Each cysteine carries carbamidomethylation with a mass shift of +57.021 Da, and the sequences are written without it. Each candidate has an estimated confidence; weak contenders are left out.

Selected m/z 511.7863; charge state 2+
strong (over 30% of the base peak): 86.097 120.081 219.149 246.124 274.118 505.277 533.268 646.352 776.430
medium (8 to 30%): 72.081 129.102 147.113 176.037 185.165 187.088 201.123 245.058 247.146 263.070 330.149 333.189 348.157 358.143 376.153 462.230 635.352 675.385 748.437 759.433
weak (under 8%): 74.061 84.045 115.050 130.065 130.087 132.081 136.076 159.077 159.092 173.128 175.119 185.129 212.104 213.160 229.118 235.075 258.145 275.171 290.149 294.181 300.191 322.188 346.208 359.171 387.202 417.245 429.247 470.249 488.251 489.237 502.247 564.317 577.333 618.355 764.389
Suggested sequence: FVTGLPNFK
Confidence in the match: confident, 99%
Other candidates: none found
Mods: none; Chemical formula: C50H75N11O12; Theoretical neutral mass: 1021.5597 Da; Precursor error: -1.6 ppm; Intensity explained: 48%; Cleavages seen: 6 of 8
Fragment matches: 147.113 = y1, 294.181 = y2, 505.277 = y4, 618.355 = y5, 675.385 = y6, 776.430 = y7, 247.146 = b2, 129.102 = y1-H2O, 130.087 = y1-NH3, 488.251 = y4-NH3, 429.247 = y8-H2O²⁺, 387.202 = b4-H2O, 219.149 = a2, 159.077 = int. TG, 173.128 = int. VT-CO, 201.123 = int. VT, 212.104 = int. PN, 258.145 = int. VTG, 359.171 = int. PNF, 72.081 = immonium V, 74.061 = immonium T, 86.097 = immonium L/I, 120.081 = immonium F

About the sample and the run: The biological material was derived from Arabidopsis thaliana. The sample: strain: Col-0; material: root; treatment: biotin 150 µM, 1 h; extract: streptavidin pull-down of biotinylated proteins. Proteolysis was carried out with trypsin. Which instrument? Q Exactive HF. These are deconvoluted peaks, so an ion of higher charge, the precursor included, can appear at its 1+ m/z.